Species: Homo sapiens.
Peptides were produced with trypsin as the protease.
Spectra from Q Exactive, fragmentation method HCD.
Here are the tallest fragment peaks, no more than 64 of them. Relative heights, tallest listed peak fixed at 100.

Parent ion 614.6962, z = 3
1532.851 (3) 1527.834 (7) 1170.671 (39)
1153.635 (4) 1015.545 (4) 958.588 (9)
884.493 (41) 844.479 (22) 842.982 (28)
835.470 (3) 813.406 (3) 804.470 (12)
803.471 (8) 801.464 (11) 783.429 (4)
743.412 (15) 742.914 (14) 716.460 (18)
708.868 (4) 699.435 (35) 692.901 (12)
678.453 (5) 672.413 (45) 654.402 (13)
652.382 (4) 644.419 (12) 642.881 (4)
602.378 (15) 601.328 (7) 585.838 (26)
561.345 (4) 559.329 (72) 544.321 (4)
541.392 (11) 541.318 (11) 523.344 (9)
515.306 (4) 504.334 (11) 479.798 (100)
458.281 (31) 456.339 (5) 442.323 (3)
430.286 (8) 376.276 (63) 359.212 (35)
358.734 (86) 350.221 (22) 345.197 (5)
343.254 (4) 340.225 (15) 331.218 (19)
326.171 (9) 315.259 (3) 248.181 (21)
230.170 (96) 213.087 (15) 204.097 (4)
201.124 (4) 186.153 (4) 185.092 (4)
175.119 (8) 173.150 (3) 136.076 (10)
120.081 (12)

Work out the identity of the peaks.
- int(PS), 185.092
- int(VT), 201.124
- int(PD), 213.087
- intact tag, 230.170
- int(IPD), 326.171
- a1, 331.218
- y4-NH3++, 350.221
- y4++, 358.734
- b1, 359.212
- y1, 376.276
- a2, 430.286
- b2, 458.281
- y6++, 479.798
- b3-H2O, 541.318
- b3, 559.329
- y8++, 585.838
- y3-NH3, 602.378
- a4, 644.419
- b4-H2O, 654.402
- b4, 672.413
- y10++, 692.901
- y4-NH3, 699.435
- y4, 716.460
- b6, 884.493
- y6, 958.588
- y8-NH3, 1153.635
- y8, 1170.671

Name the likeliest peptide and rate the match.
(tmt)-EVTIPDLEPSRK(tmt) [confident]

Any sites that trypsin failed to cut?
1, namely after R11.

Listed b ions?
b1, b2, b3, b4 and b6.